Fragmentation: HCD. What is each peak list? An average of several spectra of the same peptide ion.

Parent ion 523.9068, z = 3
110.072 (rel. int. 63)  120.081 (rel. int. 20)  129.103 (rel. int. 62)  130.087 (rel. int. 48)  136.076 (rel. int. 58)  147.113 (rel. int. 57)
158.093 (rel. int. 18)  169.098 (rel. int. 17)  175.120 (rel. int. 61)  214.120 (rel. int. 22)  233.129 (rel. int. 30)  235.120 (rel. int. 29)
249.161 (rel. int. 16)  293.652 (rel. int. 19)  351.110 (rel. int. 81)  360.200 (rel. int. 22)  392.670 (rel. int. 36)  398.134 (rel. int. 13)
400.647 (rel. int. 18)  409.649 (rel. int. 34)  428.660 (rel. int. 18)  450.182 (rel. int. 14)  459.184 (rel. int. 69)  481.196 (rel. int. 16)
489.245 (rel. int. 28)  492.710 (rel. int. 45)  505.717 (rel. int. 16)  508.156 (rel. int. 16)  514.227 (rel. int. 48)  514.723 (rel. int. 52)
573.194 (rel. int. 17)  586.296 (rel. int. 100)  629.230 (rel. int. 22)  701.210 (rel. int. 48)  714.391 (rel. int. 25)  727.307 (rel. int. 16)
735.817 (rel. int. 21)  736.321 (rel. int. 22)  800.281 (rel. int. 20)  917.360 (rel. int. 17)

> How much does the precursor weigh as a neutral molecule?
The neutral mass is 1568.699 Da, from (m/z − 1.00728) × 3.

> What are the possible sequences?
VNEVNFDKPENAR, carrying a potassium ion in place of a proton (+37.956 Da) at an undetermined site (confidence 99%)

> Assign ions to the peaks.
120.081,F immonium
158.093,y1-NH3
175.120,y1
214.120,b2
293.652,y5²⁺
360.200,y3
489.245,y4
492.710,b8²⁺
586.296,y5
714.391,y6
727.307,y12-NH3²⁺